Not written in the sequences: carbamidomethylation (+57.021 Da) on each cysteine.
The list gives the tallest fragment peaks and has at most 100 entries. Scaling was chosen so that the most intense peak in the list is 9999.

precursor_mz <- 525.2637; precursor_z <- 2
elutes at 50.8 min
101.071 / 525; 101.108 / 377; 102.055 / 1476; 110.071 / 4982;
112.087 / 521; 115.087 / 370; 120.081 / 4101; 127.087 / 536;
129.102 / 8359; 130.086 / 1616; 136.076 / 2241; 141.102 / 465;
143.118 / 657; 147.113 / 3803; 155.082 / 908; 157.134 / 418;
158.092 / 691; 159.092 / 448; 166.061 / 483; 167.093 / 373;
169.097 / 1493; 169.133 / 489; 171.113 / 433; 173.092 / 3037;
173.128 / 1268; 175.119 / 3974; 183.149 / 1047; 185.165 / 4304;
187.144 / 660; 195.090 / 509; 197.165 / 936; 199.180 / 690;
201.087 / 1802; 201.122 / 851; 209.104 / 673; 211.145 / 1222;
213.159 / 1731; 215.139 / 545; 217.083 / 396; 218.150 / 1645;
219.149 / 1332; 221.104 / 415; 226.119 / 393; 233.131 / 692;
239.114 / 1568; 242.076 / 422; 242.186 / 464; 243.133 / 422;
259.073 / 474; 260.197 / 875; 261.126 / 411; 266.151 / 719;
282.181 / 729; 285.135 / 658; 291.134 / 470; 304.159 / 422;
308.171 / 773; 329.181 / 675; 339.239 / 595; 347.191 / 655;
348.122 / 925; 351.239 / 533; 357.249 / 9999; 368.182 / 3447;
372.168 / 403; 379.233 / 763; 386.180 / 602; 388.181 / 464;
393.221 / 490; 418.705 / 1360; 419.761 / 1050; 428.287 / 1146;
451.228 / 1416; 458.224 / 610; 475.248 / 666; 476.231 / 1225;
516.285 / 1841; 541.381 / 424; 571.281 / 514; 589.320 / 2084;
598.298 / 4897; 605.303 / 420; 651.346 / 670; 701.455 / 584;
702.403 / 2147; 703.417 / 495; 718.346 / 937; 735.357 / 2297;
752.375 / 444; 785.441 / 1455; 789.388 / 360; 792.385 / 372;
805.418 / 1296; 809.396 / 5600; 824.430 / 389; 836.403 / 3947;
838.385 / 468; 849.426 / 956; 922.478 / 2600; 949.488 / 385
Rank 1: AEM(ox)LLEEAK (prob. 99%)
Calculated monoisotopic mass: 1048.5111 Da
Precursor mass error: +1.7 ppm
Intensity explained: 24%
Bond coverage: 7 of 8
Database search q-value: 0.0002
From protein: Laminin subunit beta-1 (LAMB1, P07942)
Position in protein: 1571-1579
Taxon: Homo sapiens
Measured neutral mass: 1048.513 Da
Ion assignments: 129.102 -> y1-H2O | 147.113 -> y1 | 173.092 -> a2 | 702.403 -> y6 | 589.320 -> y5 | 201.087 -> b2 | 218.150 -> y2 | 130.086 -> y1-NH3 | 102.055 -> E immonium | 785.441 -> y7-CH4SO | 476.231 -> y4 | 348.122 -> b3 | 201.122 -> y2-NH3 | 329.181 -> y3-H2O | 347.191 -> y3 | 458.224 -> y4-H2O | 101.108 -> K immonium

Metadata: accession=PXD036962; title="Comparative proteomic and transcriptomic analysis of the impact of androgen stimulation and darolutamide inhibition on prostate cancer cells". Sample from Homo sapiens. Digestion protease: trypsin. Spectra from Q Exactive Plus, fragmentation method HCD.